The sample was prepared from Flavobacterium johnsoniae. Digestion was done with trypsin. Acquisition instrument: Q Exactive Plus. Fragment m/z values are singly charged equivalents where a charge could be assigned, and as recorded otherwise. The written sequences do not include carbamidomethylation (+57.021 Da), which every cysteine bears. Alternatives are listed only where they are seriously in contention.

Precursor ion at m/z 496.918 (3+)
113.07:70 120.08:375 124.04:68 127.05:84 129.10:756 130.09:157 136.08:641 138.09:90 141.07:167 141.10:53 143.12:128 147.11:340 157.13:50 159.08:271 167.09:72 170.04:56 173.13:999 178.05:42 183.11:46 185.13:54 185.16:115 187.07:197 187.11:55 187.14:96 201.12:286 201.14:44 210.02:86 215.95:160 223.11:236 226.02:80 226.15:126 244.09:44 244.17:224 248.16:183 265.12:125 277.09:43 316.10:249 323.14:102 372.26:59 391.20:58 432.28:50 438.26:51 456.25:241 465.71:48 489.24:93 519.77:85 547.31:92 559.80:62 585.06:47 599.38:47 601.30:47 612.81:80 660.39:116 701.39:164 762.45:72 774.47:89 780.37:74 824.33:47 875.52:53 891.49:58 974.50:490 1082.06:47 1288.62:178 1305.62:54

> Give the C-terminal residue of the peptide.
Lysine [K].

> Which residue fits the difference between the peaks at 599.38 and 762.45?
The separation is 163.07, consistent with tyrosine (Y) at residue mass 163.06.

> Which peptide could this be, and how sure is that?
TVSYM(ox)EYQVKPK
Chance of being right: 99%

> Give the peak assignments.
129.10 y1-18; 130.09 y1-17; 136.08 imm Y; 147.11 y1; 173.13 a2; 183.11 b2-18; 201.12 b2; 226.15 y2-18; 244.17 y2; 372.26 y3; 519.77 y8(2+); 599.38 y5; 601.30 y9(2+); 762.45 y6; 891.49 y7; 1288.62 y10

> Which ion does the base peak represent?
That peak, m/z 173.13, is a2: the first 2 residues (TV), charge 1+, minus CO.